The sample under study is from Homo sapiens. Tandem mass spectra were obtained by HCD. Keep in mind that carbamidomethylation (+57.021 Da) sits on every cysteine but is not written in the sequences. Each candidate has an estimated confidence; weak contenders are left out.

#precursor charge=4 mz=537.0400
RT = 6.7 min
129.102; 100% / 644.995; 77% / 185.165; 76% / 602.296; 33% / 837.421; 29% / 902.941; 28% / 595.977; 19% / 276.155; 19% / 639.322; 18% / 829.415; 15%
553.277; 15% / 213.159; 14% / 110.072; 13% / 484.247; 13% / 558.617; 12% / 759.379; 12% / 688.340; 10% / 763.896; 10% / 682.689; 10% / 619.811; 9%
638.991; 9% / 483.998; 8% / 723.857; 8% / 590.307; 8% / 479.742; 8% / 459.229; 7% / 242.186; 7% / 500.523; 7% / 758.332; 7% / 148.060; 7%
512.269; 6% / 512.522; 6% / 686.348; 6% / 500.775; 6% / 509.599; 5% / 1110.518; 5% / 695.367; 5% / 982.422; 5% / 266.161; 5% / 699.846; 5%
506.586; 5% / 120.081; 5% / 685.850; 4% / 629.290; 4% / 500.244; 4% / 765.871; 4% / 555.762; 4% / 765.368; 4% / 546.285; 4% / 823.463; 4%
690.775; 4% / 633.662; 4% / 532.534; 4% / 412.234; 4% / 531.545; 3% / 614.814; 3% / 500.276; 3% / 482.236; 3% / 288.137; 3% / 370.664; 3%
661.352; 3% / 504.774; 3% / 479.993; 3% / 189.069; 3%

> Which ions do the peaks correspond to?
y_17³⁺ at 644.995 | a_2 at 185.165 | y_16³⁺ at 602.296 | y_15²⁺ at 837.421 | y_16²⁺ at 902.941 | y_2 at 276.155 | b_2 at 213.159 | H immonium at 110.072 | y_17⁴⁺ M+1 at 484.247 | y_15³⁺ at 558.617 | y_13²⁺ at 759.379 | y_11²⁺ at 688.340 | y_18³⁺ at 682.689 | y_10²⁺ at 619.811 | y_17⁴⁺ at 483.998 | y_12²⁺ at 723.857 | y_11³⁺ at 459.229 | internal IK at 242.186 | y_6 at 758.332 | y_1 at 148.060 | y_18⁴⁺ at 512.269 | y_18⁴⁺ M+1 at 512.522 | y_9 at 1110.518 | y_8 at 982.422 | internal HK at 266.161 | y_13³⁺ at 506.586 | y_5 at 629.290 | y_4 at 500.244 | y_9²⁺ at 555.762 | p-H2O⁴⁺ at 532.534 | y_4-H2O at 482.236 | internal MGV at 288.137 | y_6-H2O²⁺ at 370.664 | internal MG at 189.069

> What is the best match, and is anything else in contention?
VIKMGVAAHKKSHEESHKE
ID confidence: 90%
Alternative assignments: nothing close